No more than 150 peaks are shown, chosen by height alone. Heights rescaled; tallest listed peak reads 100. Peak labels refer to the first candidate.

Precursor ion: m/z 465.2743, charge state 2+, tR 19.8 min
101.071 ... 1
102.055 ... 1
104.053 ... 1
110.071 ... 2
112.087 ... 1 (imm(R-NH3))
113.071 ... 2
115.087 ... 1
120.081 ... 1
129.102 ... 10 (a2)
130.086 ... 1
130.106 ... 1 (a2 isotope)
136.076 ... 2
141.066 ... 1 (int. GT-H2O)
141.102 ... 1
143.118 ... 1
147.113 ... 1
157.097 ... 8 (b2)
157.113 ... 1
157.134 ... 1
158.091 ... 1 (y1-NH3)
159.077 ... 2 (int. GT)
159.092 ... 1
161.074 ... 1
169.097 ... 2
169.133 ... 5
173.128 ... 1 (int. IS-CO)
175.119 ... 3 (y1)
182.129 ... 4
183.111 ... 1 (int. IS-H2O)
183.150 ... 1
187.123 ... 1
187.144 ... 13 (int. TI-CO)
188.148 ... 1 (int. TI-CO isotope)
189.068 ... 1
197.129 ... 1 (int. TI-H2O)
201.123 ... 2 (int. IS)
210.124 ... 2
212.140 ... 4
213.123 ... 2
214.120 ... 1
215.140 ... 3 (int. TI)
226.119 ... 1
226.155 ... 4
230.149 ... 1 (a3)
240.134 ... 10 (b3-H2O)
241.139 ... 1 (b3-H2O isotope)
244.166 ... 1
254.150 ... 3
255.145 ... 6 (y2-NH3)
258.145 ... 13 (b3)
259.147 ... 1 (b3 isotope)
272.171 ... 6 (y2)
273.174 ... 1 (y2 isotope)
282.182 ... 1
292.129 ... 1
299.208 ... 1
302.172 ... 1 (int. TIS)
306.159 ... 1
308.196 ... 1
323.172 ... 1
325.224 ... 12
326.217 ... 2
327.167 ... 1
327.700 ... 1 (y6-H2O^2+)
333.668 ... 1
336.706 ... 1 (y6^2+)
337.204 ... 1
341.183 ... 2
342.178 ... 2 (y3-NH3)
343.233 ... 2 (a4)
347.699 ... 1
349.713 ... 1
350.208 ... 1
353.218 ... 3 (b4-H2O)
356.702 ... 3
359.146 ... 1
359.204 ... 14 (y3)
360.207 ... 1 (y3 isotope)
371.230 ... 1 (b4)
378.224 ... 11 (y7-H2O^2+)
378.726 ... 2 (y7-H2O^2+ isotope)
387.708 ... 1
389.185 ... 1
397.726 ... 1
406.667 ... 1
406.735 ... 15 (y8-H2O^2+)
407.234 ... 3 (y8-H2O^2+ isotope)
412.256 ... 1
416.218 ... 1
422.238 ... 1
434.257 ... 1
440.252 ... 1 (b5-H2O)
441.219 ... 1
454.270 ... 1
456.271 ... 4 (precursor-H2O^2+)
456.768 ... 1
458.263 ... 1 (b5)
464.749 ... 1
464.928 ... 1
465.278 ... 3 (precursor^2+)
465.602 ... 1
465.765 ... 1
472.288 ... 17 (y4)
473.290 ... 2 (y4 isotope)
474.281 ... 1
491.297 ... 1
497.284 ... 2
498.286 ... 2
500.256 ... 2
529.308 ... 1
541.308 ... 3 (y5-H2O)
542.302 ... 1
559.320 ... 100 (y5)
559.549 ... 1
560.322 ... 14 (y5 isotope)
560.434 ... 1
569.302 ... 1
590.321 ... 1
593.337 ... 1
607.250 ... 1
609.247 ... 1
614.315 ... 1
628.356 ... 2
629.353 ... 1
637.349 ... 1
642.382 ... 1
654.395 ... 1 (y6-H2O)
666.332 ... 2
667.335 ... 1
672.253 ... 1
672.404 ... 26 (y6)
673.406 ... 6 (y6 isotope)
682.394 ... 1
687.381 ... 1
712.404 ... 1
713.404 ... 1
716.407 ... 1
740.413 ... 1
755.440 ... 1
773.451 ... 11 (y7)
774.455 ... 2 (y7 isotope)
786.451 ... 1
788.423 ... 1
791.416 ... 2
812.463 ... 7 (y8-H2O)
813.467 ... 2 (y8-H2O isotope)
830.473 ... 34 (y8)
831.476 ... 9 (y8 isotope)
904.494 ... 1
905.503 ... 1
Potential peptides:
1) VGTISLSPR (near certain, 99%)
Monoisotopic mass: 928.5342 Da; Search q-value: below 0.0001; Species: Akkermansia muciniphila; Precursor neutral mass: 928.534 Da; Order taken from the database: none

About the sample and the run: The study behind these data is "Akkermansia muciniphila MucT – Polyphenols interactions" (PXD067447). This sample is of Akkermansia muciniphila ATCC BAA-835 origin. Sample details: strain: MucT (ATCC BAA-835); material: cells; medium: basal medium; treatment: vehicle control; time: 21 h. The digest was prepared with trypsin. MS instrument: Orbitrap Exploris 480 | fragmentation: HCD.